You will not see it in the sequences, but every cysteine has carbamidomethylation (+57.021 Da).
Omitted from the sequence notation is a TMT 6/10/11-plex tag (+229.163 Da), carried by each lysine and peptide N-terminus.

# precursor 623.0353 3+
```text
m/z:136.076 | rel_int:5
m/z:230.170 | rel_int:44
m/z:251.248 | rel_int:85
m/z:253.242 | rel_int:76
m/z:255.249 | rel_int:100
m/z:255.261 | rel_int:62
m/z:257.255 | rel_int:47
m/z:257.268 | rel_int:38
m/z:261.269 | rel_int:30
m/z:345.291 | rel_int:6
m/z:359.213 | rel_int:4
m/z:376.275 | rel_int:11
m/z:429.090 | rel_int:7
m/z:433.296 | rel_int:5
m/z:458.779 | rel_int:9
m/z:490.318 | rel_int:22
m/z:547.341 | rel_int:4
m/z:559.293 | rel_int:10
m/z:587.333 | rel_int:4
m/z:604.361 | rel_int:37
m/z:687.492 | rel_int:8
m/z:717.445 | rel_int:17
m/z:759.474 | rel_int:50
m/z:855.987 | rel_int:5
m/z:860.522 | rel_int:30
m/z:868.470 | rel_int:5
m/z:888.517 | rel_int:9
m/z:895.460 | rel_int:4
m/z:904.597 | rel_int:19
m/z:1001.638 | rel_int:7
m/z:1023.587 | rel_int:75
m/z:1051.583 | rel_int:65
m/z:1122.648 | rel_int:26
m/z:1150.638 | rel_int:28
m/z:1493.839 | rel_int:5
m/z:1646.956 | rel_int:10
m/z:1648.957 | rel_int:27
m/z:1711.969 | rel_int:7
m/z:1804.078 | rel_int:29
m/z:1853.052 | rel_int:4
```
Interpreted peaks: a5 at 1023.587, b5 at 1051.583, b3 at 759.474, cleaved tag at 230.170, y4 at 604.361, a4 at 860.522, y3 at 490.318, y5 at 717.445, y1 at 376.275, b4 at 888.517, imm(Y) at 136.076, y2 at 433.296, y4-NH3 at 587.333
Ranking: {"KGDEYVINGGK": "99%"}
Error: +1.1 ppm
Matched intensity: 36%
Backbone bonds with an ion: 8 of 10
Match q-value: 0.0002
Protein match: Zgc:85777 (A0A3Q2GKD6)
Taxon: Cyprinodon variegatus
Measured neutral mass: 1866.084 Da

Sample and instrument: This one is from Cyprinodon variegatus. Conditions of this sample: run type: fraction series; material: liver; sex: male; TMT mix: 5 ethinyl estradiol 100 ng/L pools and 5 solvent control (DMSO) pools; time: 7 days exposure. Cleavage enzyme: trypsin. Mass spectrometer: LTQ Orbitrap Elite.